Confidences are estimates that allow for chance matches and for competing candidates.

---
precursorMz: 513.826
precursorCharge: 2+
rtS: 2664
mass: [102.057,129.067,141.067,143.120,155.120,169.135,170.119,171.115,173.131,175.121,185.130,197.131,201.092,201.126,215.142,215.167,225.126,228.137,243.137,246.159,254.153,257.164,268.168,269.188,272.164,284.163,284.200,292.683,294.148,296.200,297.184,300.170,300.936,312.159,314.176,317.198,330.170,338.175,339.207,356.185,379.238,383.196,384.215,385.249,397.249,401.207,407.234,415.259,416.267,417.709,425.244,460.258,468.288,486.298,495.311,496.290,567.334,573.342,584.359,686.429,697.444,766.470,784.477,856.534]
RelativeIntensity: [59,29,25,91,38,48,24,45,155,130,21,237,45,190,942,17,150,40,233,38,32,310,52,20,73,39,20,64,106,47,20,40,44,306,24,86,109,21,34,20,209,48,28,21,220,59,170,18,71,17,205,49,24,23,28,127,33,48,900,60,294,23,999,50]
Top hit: AVGILIGAQGK
Probability: 0.90
PTMs: none; Formula: C46H83N13O13; Monoisotopic mass: 1025.6233 Da; Bonds covered: 5 of 10; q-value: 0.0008; Neutral mass: 1025.637 Da
Assignments: 143.120 = a2, 171.115 = b2, 228.137 = b3, 460.258 = y5, 573.342 = y6, 686.429 = y7, 856.534 = y9
Apparently also in the isolation window: ELSLAPVAAR, 2+, precursor 513.81. Ions: 175.121 = y1, 243.137 = b2, 246.159 = y2, 317.198 = y3, 330.170 = b3, 416.267 = y4, 584.359 = y6, 697.444 = y7, 784.477 = y8

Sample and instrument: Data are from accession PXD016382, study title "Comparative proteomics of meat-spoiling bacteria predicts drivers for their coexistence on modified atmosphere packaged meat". Experimental condition: material: bacterial cells; medium: meat simulation medium; time: exponential growth phase. Protease for the digest: trypsin. Instrument and fragmentation method: Q Exactive HF-X, HCD.